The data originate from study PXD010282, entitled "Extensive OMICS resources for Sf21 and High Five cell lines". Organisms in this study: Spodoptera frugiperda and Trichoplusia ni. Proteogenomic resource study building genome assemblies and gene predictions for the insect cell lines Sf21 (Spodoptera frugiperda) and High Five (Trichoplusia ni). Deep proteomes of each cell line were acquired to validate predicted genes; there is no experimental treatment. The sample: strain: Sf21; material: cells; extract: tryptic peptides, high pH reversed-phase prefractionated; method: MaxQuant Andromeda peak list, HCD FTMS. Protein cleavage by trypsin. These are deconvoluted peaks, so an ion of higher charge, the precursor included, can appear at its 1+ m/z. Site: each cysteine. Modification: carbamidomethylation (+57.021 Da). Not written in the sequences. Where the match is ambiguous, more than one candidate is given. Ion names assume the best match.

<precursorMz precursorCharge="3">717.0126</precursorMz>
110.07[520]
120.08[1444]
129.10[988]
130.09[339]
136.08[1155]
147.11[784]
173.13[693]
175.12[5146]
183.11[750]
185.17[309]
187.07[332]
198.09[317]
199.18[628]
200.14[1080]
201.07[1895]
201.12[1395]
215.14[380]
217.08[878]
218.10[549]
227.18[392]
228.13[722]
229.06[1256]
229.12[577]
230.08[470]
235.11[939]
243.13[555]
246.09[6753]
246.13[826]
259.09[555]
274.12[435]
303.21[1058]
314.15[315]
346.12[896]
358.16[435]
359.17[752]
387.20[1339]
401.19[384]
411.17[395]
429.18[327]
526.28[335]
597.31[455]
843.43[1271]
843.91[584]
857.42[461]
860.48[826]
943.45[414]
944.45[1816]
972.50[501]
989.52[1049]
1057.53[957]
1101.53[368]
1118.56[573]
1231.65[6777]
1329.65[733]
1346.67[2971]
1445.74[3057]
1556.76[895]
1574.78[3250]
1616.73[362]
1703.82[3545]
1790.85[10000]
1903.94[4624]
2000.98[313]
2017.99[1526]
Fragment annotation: 175.12 [y1]; 387.20 [y3]; 860.48 [y7]; 989.52 [y8]; 1118.56 [y9]; 1231.65 [y10]; 1346.67 [y11]; 1445.74 [y12]; 1574.78 [y13]; 1703.82 [y14]; 1790.85 [y15]; 1903.94 [y16]; 2017.99 [y17]; 246.09 [b2]; 359.17 [b3]; 526.28 [y4-NH3]; 597.31 [y5-NH3]; 972.50 [y8-NH3]; 1101.53 [y9-NH3]; 1329.65 [y11-NH3]; 1556.76 [y13-H2O]; 843.91 [y14-NH3²⁺]; 229.06 [b2-NH3]; 429.18 [b4-NH3]; 218.10 [a2]; 173.13 [int LS-CO]; 183.11 [int LS-H2O]; 200.14 [int NL-CO]; 201.12 [int LS]; 215.14 [int LE-CO]; 217.08 [int SE]; 228.13 [int NL]; 229.12 [int EV]; 243.13 [int LE]; 259.09 [int EE]; 346.12 [int SEE]; 358.16 [int EEV]; 120.08 [immonium F]
Suggested sequence: MNLSEEVDLEEFVARPDR
Match probability: 0.99
Mods: none
Elemental formula: C91H145N25O33S
Precursor mass error: +0.1 ppm
Cleavages seen: 13 of 17
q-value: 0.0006
Order not fixed by the main ion series: F12-R15, P16-D17